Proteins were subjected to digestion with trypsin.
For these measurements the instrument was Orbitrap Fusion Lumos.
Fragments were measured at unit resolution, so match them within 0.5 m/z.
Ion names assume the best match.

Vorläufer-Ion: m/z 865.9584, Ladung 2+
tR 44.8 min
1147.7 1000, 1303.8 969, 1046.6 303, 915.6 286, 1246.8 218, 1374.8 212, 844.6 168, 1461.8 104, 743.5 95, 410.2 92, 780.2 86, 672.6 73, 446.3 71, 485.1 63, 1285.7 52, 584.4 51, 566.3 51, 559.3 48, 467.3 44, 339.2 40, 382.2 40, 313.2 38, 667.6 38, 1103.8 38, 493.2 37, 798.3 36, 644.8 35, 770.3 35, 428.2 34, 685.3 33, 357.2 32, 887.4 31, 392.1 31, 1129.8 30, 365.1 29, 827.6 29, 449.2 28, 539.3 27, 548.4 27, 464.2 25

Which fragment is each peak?
y4 at 446.3 | y5 +L at 559.3 | y6 +L at 672.6 | y7 +A at 743.5 | y8 +T at 844.6 | y9 +A at 915.6 | y10 +M at 1046.6 | y11 +T at 1147.7 | y12 +V at 1246.8 | y13 +G at 1303.8 | y14 +A at 1374.8 | y15 +S at 1461.8 | y16 2+ +P at 780.2 | b4 at 357.2 | b5 +A at 428.2 | b6 +G at 485.1 | b7 +V at 584.4 | b8 +T at 685.3 | b10 +MA at 887.4 | b14 at 1285.7 | y8-NH3 at 827.6 | y11-H2O at 1129.8 | b4-H2O at 339.2 | b5-H2O at 410.2 | b6-H2O at 467.3 | b7-H2O at 566.3 | b9-H2O at 798.3

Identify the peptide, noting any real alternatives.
{"DGPSAGVTMATALLSLAR": 0.99}

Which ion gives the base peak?
Identity of m/z 1147.7: y11 - the last 11 residues (TMATALLSLAR), charge 1+.

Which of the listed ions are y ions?
y4, y5, y6, y7, y8, y9, y10, y11, y12, y13, y14, y15 and y16.

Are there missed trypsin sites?
None.